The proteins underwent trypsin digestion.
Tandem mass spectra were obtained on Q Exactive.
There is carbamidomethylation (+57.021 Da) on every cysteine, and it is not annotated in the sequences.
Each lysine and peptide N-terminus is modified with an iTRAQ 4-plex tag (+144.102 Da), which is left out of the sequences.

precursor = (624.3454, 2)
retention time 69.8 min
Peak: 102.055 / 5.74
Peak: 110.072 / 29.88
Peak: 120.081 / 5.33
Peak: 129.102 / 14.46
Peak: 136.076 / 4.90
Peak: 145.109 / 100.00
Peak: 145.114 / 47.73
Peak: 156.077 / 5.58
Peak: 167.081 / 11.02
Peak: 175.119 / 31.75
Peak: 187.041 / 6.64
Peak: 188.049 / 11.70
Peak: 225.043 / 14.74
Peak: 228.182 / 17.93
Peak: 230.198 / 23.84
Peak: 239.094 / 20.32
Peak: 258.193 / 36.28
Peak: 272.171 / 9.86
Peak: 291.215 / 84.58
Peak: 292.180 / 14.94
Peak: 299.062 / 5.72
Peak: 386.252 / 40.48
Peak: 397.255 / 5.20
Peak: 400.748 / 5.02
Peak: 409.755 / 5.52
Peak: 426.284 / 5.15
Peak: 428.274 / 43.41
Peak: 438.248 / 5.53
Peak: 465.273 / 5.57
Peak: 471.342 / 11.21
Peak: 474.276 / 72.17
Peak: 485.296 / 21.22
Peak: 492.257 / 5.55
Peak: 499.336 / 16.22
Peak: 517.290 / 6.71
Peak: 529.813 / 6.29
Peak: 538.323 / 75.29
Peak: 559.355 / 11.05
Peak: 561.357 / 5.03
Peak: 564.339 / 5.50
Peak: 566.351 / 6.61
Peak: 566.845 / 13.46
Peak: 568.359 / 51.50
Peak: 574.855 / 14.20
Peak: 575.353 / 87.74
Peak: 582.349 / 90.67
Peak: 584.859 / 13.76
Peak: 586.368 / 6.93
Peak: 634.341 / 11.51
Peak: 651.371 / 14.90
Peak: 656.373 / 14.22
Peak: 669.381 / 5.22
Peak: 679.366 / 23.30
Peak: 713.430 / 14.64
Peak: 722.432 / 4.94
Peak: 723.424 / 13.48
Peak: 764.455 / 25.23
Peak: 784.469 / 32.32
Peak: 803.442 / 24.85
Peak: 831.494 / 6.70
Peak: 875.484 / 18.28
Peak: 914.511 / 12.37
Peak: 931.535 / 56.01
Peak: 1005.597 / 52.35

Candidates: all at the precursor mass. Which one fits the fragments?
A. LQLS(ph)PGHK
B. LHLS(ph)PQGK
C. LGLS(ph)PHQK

The answer is A. Matches among the b and y ions: 7 for A, 2 for B and 2 for C.

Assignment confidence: fairly high, 90%
Matched peaks: 291.215 = y1 +K | 428.274 = y2 +H | 485.296 = y3 +G | 582.349 = y4 +P | 258.193 = b1 +L | 386.252 = b2 +Q | 499.336 = b3 +L | 564.339 = y4-H2O | 651.371 = y5-H3PO4 | 764.455 = y6-H3PO4 | 568.359 = b4-H3PO4 | 722.432 = b6-H3PO4 | 230.198 = a1 | 471.342 = a3 | 575.353 = parent-H3PO4^2 | 110.072 = H immonium | 145.109 = cleaved tag